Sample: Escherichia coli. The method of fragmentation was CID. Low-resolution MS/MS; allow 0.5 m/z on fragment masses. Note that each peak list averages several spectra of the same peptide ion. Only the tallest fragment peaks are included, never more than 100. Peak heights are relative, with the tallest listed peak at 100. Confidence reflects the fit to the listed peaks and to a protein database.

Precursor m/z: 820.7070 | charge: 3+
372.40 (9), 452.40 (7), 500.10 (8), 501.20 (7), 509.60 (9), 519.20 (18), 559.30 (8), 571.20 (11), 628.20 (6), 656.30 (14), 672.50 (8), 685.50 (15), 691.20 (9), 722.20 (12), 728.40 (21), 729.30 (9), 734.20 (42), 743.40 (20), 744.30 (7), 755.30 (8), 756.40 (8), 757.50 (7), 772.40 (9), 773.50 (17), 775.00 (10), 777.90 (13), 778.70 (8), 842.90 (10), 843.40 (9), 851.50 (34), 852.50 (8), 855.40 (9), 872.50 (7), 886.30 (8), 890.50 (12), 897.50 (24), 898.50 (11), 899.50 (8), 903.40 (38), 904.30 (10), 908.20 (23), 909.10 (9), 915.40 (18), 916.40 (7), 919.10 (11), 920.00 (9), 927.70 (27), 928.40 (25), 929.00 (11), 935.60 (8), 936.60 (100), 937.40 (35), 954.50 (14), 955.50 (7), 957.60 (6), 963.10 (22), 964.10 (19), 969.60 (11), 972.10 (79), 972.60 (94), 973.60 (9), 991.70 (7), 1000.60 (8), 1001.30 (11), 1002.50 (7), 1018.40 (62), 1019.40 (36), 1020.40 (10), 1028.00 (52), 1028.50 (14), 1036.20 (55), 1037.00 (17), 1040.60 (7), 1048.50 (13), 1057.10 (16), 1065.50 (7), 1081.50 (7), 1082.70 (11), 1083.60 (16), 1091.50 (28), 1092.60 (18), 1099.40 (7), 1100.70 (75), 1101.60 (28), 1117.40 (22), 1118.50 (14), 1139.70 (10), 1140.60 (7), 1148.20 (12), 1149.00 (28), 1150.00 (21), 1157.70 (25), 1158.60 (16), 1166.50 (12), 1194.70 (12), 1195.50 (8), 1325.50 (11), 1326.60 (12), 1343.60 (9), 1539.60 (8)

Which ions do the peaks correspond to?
{"372.40": "y7^2", "452.40": "y8^2", "500.10": "b4-H2O", "519.20": "y5", "559.30": "y10^2", "571.20": "b5-H2O", "628.20": "b6-H2O", "656.30": "y6", "691.20": "y19^3", "722.20": "b13^2", "734.20": "y20^3 or b20^3", "743.40": "y7", "744.30": "y7 isotope", "773.50": "y14^2", "777.90": "y21^3", "851.50": "y15^2", "886.30": "y8-NH3", "897.50": "b8-H2O", "898.50": "b8-H2O isotope", "903.40": "y8", "904.30": "y8 isotope", "908.20": "y16^2", "915.40": "b8", "916.40": "b8 isotope", "936.60": "y17^2", "972.10": "y18^2", "1001.30": "y9-NH3", "1018.40": "y9", "1019.40": "y9 isotope", "1036.20": "y19^2", "1057.10": "b19^2", "1081.50": "b10-H2O", "1091.50": "b20-H2O^2 or y20-H2O^2", "1100.70": "y20^2 or b20^2", "1117.40": "y10", "1118.50": "y10 isotope", "1166.50": "y21^2", "1343.60": "b12"}

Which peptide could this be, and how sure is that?
  EMEQAGLRPSLMVDC(+57.02)SHGNSNK	near certain, 99%

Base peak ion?
It is y17^2 at m/z 936.60: the last 17 residues (GLRPSLMVDCSHGNSNK), charge 2+.

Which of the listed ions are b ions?
b8, b12, b13 and b19.

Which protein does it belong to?
Phospho-2-dehydro-3-deoxyheptonate aldolase, Tyr-sensitive (aroF, P00888), residues 253 to 274.

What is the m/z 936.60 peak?
It is y17^2 at m/z 936.60: the last 17 residues (GLRPSLMVDCSHGNSNK), charge 2+.